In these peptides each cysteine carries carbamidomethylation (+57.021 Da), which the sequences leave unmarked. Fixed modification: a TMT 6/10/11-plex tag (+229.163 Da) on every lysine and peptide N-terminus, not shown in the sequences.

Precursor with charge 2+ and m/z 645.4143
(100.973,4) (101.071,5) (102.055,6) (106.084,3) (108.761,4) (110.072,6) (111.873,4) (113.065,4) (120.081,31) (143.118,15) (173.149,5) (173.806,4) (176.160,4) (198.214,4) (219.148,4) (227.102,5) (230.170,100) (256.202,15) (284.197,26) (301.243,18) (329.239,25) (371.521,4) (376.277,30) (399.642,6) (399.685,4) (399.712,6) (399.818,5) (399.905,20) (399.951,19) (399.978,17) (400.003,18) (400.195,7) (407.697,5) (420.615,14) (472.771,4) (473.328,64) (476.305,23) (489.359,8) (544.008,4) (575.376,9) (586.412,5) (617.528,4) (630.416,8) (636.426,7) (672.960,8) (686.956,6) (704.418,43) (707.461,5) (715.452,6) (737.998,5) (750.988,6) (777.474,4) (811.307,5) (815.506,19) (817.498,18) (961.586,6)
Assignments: 102.06 -> imm(E) | 120.08 -> imm(F) | 230.17 -> tag ion | 301.24 -> a1 | 329.24 -> b1 | 376.28 -> y1 | 473.33 -> y2 | 476.31 -> b2 | 575.38 -> b3 | 586.41 -> y3 | 704.42 -> b4 | 715.45 -> y4 | 817.50 -> b5 | 961.59 -> y6
Likeliest peptide: VFVEIPK (99%)
Modified residues: only the fixed ones
Molecular formula: C57[13C]8H106N10[15N]2O14
Precursor error: -1.6 ppm
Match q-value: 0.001
Protein match: GDNF-inducible zinc finger protein 1 (Gzf1, D3ZUU2)
Position in protein: 232-238
Protein's organism: Rattus norvegicus
Precursor neutral mass: 1288.814 Da
Residues the ladder does not order: none

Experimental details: The material is from Rattus norvegicus. enzyme=trypsin. Which instrument and fragmentation? Q Exactive and HCD.